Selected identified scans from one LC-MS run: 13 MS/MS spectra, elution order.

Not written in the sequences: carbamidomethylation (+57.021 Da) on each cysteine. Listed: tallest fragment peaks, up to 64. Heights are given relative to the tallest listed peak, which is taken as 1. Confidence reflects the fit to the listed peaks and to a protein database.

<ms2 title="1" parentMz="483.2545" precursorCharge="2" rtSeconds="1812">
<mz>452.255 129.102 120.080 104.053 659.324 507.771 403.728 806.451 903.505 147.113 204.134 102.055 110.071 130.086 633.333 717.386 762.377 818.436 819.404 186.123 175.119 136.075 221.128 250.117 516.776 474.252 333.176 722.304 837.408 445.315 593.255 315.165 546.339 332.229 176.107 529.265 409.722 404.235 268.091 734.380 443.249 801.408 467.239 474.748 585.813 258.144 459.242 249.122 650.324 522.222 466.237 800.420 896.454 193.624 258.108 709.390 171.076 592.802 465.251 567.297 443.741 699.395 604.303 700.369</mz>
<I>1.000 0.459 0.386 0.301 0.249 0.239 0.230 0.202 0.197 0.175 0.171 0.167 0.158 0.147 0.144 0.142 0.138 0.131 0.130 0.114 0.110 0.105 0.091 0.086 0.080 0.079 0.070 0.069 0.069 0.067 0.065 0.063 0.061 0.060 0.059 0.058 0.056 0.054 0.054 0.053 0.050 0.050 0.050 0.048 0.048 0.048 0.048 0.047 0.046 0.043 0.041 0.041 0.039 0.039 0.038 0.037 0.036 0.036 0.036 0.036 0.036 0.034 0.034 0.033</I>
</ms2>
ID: FTLRDEGK
Confidence: confident
Chemical formula: C42H68N12O14
Theoretical neutral mass: 964.4978 Da
Mass error: -3.5 ppm
Fragment matches: 102.06 Imm-E | 120.08 Imm-F | 129.10 y1-H2O | 130.09 y1-NH3 | 147.11 y1 | 186.12 y2-H2O | 204.13 y2 | 221.13 a2 | 249.12 b2 | 315.17 y3-H2O | 333.18 y3 | 409.72 y7++ | 474.25 prec-H2O++ | 604.30 y5 | 633.33 b5 | 717.39 y6 | 734.38 a6 | 762.38 b6 | 800.42 y7-H2O | 801.41 y7-NH3 | 818.44 y7 | 819.40 b7

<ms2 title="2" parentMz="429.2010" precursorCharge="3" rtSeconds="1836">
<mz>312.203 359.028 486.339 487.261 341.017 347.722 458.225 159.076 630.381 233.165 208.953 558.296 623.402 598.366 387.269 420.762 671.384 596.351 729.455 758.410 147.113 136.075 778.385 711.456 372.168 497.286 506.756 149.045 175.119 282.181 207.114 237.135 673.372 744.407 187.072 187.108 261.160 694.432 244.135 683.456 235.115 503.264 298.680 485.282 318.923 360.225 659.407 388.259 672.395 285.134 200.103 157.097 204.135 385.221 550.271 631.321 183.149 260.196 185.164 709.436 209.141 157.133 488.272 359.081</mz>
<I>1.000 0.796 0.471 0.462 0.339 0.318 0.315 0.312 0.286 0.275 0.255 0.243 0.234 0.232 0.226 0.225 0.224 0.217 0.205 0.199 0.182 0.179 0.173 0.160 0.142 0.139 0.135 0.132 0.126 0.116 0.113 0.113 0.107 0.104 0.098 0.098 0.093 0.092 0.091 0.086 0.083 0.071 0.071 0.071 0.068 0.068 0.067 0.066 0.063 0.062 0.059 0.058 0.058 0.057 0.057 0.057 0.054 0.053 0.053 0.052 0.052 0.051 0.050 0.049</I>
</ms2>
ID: DASPHFQAEQR
Confidence: probable
Chemical formula: C54H80N18O19
Theoretical neutral mass: 1284.5847 Da
Mass error: -2.8 ppm
From protein: Protein unc-84-like B (Sun2, G3I2J5)
Position in protein: 278-288
Fragment matches: 159.08 a2 | 175.12 y1 | 187.07 b2 | 458.23 y7++ | 503.26 y4 | 506.76 y8++ | 550.27 y9++ | 631.32 y5 | 778.39 y6

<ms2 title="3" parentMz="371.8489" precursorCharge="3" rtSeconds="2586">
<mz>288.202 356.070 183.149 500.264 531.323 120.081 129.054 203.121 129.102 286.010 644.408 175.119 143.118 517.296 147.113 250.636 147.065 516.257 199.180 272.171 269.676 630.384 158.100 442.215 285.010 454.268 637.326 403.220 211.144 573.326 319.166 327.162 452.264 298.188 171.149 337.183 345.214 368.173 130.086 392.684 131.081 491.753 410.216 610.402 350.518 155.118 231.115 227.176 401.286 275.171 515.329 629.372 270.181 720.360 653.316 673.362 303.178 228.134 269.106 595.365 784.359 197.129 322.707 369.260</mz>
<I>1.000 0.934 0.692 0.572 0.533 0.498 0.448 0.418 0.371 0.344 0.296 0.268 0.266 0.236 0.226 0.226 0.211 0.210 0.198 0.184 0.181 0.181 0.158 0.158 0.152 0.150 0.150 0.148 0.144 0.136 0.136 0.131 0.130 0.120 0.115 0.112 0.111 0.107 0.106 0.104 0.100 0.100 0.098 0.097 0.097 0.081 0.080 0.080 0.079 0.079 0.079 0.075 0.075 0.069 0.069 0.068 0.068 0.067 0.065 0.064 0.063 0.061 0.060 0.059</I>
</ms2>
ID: MVVM[Oxidation]HPMPR
Confidence: probable
Lower-ranked matches: MVVMHPM[Oxidation]PR, unlikely
Chemical formula: C47H80N14O11S3
Theoretical neutral mass: 1112.5293 Da
Mass error: -4.0 ppm
Fragment matches (top candidate): 175.12 y1 | 203.12 a2 | 231.12 b2 | 250.64 y4++ | 272.17 y2 | 319.17 y5++ | 350.52 prec-CH4SO+++ | 392.68 y6++ | 410.22 y7-CH4SO++ | 442.22 y7++ | 491.75 y8++ | 500.26 y4 | 637.33 y5 | 720.36 y6-CH4SO | 784.36 y6

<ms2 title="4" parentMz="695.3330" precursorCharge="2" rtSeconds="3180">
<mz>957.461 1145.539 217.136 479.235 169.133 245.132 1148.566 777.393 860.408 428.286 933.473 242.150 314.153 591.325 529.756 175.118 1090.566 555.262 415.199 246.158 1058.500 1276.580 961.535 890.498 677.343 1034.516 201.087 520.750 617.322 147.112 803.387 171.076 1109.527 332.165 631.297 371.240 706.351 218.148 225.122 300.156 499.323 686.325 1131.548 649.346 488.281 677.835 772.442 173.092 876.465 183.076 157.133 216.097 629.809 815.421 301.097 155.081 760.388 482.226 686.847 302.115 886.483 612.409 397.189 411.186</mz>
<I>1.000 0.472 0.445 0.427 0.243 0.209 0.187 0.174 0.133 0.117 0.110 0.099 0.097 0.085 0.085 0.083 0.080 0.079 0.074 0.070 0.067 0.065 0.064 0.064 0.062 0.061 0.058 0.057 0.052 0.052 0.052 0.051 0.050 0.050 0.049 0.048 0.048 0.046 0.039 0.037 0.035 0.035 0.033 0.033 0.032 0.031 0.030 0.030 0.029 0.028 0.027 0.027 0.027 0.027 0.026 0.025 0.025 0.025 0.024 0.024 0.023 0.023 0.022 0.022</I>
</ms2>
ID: IMSTPGGEEAIER
Confidence: confident
Chemical formula: C57H96N16O22S
Theoretical neutral mass: 1388.6606 Da
Mass error: -6.6 ppm
From protein: plus-end-directed kinesin ATPase (LOC100770947, A0A8C2MVX9)
Position in protein: 465-477
Fragment matches: 155.08 int(PG) | 173.09 int(EA-CO) | 175.12 y1 | 183.08 int(EA-H2O) | 201.09 int(EA) | 217.14 a2 | 245.13 b2 | 314.15 b3-H2O | 332.17 b3 | 415.20 b4-H2O | 479.24 y9++ | 488.28 y4 | 520.75 y10-H2O++ | 529.76 y10++ | 617.32 y5 | 686.33 prec-H2O++ | 803.39 y7 | 860.41 y8 | 957.46 y9 | 1058.50 y10 | 1145.54 y11 | 1276.58 y12

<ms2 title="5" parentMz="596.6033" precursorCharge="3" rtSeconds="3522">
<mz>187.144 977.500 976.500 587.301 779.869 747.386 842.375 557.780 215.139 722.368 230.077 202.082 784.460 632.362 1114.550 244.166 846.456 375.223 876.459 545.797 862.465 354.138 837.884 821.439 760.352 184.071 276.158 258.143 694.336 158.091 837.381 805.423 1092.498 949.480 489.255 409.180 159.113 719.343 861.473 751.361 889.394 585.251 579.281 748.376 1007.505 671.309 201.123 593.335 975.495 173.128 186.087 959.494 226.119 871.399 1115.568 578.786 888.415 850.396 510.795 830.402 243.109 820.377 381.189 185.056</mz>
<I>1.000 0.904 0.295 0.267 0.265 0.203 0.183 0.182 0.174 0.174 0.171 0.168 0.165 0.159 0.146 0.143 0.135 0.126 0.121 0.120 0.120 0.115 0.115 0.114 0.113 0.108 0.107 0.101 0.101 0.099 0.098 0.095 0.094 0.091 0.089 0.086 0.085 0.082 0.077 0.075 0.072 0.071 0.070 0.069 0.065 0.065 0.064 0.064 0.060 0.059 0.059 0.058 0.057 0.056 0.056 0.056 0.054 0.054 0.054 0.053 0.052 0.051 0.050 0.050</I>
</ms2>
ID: NDGNCIHMVDSGIVEK
Confidence: confident
Chemical formula: C72H118N22O27S2
Theoretical neutral mass: 1786.7978 Da
Mass error: -5.4 ppm
Fragment matches: 202.08 a2 | 230.08 b2 | 258.14 y2-H2O | 276.16 y2 | 375.22 y3 | 489.26 y9++ | 557.78 y10++ | 632.36 y6 | 694.34 y12++ | 747.39 y7 | 751.36 y13++ | 779.87 y14++ | 837.38 y15++ | 837.88 y15++ isotope | 846.46 y8 | 959.49 y9-H2O | 977.50 y9 | 1114.55 y10

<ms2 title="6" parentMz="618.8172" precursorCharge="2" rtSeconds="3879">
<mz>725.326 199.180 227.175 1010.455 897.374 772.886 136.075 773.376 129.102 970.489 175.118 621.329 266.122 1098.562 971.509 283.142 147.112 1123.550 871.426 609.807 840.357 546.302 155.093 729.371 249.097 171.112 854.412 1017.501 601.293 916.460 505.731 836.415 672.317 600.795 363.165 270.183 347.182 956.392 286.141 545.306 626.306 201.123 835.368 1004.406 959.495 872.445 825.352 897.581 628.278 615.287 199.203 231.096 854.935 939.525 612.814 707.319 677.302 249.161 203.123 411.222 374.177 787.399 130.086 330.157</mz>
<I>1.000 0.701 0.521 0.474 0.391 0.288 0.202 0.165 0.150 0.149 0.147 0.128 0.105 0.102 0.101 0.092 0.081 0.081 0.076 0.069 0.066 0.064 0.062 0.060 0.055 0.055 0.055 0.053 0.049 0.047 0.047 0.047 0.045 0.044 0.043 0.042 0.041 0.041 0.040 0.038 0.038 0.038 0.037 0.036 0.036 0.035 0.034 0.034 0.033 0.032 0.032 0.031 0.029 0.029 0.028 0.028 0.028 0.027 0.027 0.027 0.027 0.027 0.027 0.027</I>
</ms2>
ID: ILIGDPGCTYK
Confidence: confident
Chemical formula: C55H89N13O17S
Theoretical neutral mass: 1235.6220 Da
Mass error: -1.7 ppm
Fragment matches: 129.10 y1-H2O | 130.09 y1-NH3 | 136.08 Imm-Y | 147.11 y1 | 171.11 int(IG) | 199.18 a2 | 227.18 b2 | 286.14 int(IGD) | 363.17 y6++ | 411.22 y3 | 505.73 y9++ | 609.81 prec-H2O++ | 628.28 y5 | 707.32 y6-H2O | 725.33 y6 | 840.36 y7 | 897.37 y8 | 1010.46 y9 | 1123.55 y10

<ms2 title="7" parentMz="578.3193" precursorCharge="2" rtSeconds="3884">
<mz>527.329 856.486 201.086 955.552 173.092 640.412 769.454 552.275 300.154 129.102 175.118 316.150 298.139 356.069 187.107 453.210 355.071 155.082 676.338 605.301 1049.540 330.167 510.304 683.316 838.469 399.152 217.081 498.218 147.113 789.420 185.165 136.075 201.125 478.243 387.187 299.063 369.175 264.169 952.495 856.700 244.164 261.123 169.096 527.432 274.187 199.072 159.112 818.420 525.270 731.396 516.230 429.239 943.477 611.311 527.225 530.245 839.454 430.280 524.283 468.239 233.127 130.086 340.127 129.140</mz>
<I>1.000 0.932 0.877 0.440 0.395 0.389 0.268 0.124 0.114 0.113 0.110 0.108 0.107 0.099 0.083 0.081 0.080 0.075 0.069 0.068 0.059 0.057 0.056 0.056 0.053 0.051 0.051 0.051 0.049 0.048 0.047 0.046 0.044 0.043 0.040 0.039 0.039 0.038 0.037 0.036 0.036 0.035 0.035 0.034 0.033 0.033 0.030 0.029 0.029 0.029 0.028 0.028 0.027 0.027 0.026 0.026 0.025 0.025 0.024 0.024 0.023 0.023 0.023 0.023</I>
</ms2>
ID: AEVSELPGVVR
Confidence: confident
Chemical formula: C50H86N14O17
Theoretical neutral mass: 1154.6295 Da
Mass error: -4.7 ppm
Fragment matches: 155.08 int(PG) | 159.11 int(VS-CO) | 169.10 int(VS-H2O) | 173.09 a2 | 175.12 y1 | 187.11 int(VS) | 199.07 int(SE-H2O) | 201.09 b2 | 217.08 int(SE) | 264.17 y5++ | 274.19 y2 | 298.14 int(EVS-H2O) | 300.15 b3 | 316.15 int(EVS) | 330.17 int(SEL) | 369.18 b4-H2O | 387.19 b4 | 430.28 y4 | 498.22 b5-H2O | 510.30 y5-NH3 | 516.23 b5 | 527.33 y5 | 640.41 y6 | 769.45 y7 | 838.47 y8-H2O | 839.45 y8-NH3 | 856.49 y8 | 955.55 y9

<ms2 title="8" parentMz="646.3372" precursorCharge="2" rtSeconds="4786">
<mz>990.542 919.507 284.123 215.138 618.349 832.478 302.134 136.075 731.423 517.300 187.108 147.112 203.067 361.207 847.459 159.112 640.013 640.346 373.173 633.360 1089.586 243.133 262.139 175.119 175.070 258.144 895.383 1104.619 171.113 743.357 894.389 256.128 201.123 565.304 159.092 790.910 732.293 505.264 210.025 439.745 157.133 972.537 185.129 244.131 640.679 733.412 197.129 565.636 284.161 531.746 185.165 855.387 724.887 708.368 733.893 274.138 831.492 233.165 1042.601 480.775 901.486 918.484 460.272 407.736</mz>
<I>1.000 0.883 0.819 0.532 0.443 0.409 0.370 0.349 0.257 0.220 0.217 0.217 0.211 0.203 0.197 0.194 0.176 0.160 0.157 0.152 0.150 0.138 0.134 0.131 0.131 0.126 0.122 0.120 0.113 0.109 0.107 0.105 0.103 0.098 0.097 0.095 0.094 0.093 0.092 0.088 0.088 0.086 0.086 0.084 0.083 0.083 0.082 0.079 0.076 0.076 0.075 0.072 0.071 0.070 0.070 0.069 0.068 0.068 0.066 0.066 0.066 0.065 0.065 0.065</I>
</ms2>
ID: DSVASTITGVVDK
Confidence: confident
Chemical formula: C54H94N14O22
Theoretical neutral mass: 1290.6667 Da
Mass error: -5.3 ppm
From protein: Perilipin (Plin2, G3IKA3)
Position in protein: 128-140
Fragment matches: 147.11 y1 | 159.11 int(SV-CO) | 171.11 int(VA) | 175.07 a2 | 187.11 int(SV) | 197.13 int(TI-H2O) | 203.07 b2 | 215.14 int(TI) | 244.13 y2-H2O | 258.14 int(SVA) | 262.14 y2 | 274.14 a3 | 284.12 b3-H2O | 302.13 b3 | 361.21 y3 | 373.17 b4 | 407.74 y8-H2O++ | 460.27 y4 | 517.30 y5 | 618.35 y6 | 731.42 y7 | 832.48 y8 | 901.49 y9-H2O | 919.51 y9 | 972.54 y10-H2O | 990.54 y10

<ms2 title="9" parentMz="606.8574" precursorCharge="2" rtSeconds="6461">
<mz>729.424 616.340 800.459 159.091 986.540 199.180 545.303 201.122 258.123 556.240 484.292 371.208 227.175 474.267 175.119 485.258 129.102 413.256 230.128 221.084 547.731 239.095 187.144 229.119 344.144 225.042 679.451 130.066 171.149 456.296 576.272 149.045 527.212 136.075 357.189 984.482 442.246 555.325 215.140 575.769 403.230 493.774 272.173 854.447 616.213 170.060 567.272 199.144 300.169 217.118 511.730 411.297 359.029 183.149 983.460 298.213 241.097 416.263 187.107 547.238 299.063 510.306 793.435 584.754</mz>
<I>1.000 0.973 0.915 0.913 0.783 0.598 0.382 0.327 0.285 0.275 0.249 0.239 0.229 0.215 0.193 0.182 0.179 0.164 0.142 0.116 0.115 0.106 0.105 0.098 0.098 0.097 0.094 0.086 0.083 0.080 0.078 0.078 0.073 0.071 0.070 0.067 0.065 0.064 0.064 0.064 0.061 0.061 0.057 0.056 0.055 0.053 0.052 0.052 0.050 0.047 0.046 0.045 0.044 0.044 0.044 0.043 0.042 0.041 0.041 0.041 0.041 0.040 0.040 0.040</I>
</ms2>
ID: LLWALAAAVER
Confidence: confident
Chemical formula: C57H93N15O14
Theoretical neutral mass: 1211.7026 Da
Mass error: -2.0 ppm
From protein: Aldehyde dehydrogenase family 16 member A1 (Aldh16a1, G3I000)
Position in protein: 591-601
Fragment matches: 159.09 Imm-W | 175.12 y1 | 199.18 a2 | 201.12 int(VE-CO) | 227.18 b2 | 229.12 int(VE) | 230.13 int(WA-CO) | 258.12 int(WA) | 272.17 int(LW-CO) | 300.17 int(LW) | 371.21 int(LWA) | 403.23 y3 | 413.26 b3 | 442.25 int(WALA) | 456.30 a4 | 474.27 y4 | 484.29 b4 | 485.26 y9-NH3++ | 493.77 y9++ | 545.30 y5 | 616.34 y6 | 729.42 y7 | 800.46 y8 | 986.54 y9

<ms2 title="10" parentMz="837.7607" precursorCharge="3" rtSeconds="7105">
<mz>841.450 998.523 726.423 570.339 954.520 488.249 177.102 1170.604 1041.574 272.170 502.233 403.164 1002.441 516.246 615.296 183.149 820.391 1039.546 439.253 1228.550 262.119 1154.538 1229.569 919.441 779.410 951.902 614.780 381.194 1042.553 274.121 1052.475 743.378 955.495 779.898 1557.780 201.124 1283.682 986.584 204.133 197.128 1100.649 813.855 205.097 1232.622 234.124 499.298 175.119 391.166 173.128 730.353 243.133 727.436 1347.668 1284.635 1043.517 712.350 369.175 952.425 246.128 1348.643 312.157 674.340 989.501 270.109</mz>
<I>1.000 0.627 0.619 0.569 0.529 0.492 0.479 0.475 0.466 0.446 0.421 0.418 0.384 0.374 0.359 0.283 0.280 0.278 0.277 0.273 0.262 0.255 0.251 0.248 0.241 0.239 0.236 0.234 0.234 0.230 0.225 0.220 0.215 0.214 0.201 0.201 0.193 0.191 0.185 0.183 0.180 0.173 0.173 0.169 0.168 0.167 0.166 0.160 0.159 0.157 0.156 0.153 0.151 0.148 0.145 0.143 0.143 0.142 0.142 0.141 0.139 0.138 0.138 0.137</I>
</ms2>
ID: CLEVLQANDNALESLDGVANLPR
Confidence: probable
Chemical formula: C105H175N31O38S
Theoretical neutral mass: 2510.2435 Da
Mass error: +6.7 ppm
From protein: Geranylgeranyl transferase type-2 subunit alpha (Rabggta, G3HDD1)
Position in protein: 487-509
Fragment matches: 175.12 y1 | 246.13 a2 | 272.17 y2 | 274.12 b2 | 403.16 b3 | 499.30 y4 | 502.23 b4 | 570.34 y5 | 726.42 y7 | 743.38 b6 | 841.45 y8 | 954.52 y9 | 1041.57 y10 | 1170.60 y11 | 1228.55 b11 | 1283.68 y12

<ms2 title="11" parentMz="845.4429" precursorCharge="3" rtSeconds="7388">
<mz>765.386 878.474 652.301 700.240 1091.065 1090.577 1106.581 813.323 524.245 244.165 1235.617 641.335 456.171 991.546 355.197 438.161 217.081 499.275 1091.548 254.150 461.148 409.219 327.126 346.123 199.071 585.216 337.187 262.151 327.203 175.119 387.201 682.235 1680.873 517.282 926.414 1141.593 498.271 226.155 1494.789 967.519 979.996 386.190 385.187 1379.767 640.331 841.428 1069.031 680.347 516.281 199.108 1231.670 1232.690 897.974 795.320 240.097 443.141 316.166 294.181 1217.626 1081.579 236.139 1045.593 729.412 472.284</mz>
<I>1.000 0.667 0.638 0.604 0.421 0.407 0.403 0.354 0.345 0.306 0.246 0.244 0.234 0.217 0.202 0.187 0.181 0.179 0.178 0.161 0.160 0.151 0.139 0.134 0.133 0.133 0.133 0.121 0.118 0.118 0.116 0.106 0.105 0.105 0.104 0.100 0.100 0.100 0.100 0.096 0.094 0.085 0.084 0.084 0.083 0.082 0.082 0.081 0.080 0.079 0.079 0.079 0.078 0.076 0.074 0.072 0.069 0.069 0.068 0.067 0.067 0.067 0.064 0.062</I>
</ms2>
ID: GPVTPAFALWDGELLTHSGLEVPK
Confidence: probable
Chemical formula: C118H180N28O34
Theoretical neutral mass: 2533.3217 Da
Mass error: -5.8 ppm
From protein: SPRY domain-containing protein 4 (Spryd4, G3HRN5)
Position in protein: 182-205
Fragment matches: 226.16 a3 | 236.14 b3-H2O | 244.17 y2 | 254.15 b3 | 327.20 a4 | 337.19 b4-H2O | 355.20 b4 | 472.28 y4 | 729.41 y7 | 967.52 y9 | 1081.58 y20-H2O++ | 1090.58 y20++ | 1379.77 y13 | 1494.79 y14 | 1680.87 y15

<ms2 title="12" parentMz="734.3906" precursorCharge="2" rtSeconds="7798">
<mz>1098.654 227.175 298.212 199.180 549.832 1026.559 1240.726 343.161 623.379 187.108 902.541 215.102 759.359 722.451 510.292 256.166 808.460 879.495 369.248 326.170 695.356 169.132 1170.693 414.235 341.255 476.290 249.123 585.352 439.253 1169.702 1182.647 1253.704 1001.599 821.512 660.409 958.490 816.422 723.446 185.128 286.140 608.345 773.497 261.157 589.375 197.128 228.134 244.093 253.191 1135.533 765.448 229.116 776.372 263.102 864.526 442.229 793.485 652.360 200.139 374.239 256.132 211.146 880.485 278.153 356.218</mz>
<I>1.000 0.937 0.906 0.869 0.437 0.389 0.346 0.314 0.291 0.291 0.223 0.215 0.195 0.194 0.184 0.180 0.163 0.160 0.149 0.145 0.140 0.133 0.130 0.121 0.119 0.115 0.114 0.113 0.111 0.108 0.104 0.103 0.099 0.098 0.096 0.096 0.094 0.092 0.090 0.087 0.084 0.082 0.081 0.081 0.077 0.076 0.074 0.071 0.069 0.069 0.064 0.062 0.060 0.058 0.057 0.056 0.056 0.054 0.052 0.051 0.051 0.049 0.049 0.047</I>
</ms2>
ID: DVAGVFALSSFLNK
Confidence: confident
Chemical formula: C68H106N16O20
Theoretical neutral mass: 1466.7769 Da
Mass error: -7.0 ppm
Fragment matches: 187.11 a2 | 215.10 b2 | 261.16 y2 | 286.14 b3 | 343.16 b4 | 374.24 y3 | 414.24 a5 | 442.23 b5 | 608.35 y5 | 808.46 y7 | 879.50 y8 | 1026.56 y9 | 1182.65 y11 | 1253.70 y12
Apparently also in the isolation window: ILAAPVELALVVMK, 2+, precursor 733.95. Ions: 227.18 b2 | 278.15 y2 | 298.21 b3 | 369.25 b4 | 476.29 y4 | 589.38 y5 | 660.41 y6 | 773.50 y7 | 902.54 y8 | 1098.65 y10 | 1169.70 y11 | 1240.73 y12

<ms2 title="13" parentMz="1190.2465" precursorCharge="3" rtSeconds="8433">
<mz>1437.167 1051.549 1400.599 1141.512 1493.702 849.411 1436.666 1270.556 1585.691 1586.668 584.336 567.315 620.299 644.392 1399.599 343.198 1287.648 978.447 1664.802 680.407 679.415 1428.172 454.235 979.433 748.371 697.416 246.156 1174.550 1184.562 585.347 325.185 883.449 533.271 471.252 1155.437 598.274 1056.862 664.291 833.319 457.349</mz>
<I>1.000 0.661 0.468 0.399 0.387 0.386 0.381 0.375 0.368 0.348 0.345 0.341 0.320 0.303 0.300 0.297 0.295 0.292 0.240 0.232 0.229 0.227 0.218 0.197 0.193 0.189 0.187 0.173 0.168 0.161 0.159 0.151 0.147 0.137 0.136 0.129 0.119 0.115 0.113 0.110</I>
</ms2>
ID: QITQLLPEDLGKELYELWEEYETQSSAEAR
Confidence: probable
Chemical formula: C158H242N38O56
Theoretical neutral mass: 3567.7257 Da
Mass error: -2.2 ppm
Fragment matches: 246.16 y2 | 325.19 b3-H2O | 343.20 b3 | 454.24 b4-NH3 | 471.25 b4 | 533.27 y5 | 567.32 b5-NH3 | 584.34 b5 | 620.30 y6 | 679.42 b6-H2O | 680.41 b6-NH3 | 697.42 b6 | 748.37 y7 | 849.41 y8 | 978.45 y9 | 1141.51 y10 | 1184.56 prec-NH3+++ | 1270.56 y11 | 1287.65 b21-NH3++ | 1399.60 y12 | 1400.60 y12 isotope | 1428.17 y24-NH3++ | 1436.67 y24++ | 1437.17 y24++ isotope | 1585.69 y13

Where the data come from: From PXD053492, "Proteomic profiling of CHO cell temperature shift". The sample was taken from Cricetulus griseus. Cells were lysed in RIPA buffer with sonication, then digested with trypsin by semi-automated SP3. Peptides were separated by nano C18 reversed-phase LC with a 150 min gradient and analysed by Orbitrap DDA (top 20 HCD) in positive mode. Sample conditions: strain: CHO-K1 (monoclonal antibody producing); material: cells; medium: SFM-II; treatment: 37 °C (no shift). The proteins underwent trypsin digestion. Fragmentation was carried out by HCD, with Orbitrap Eclipse as the instrument.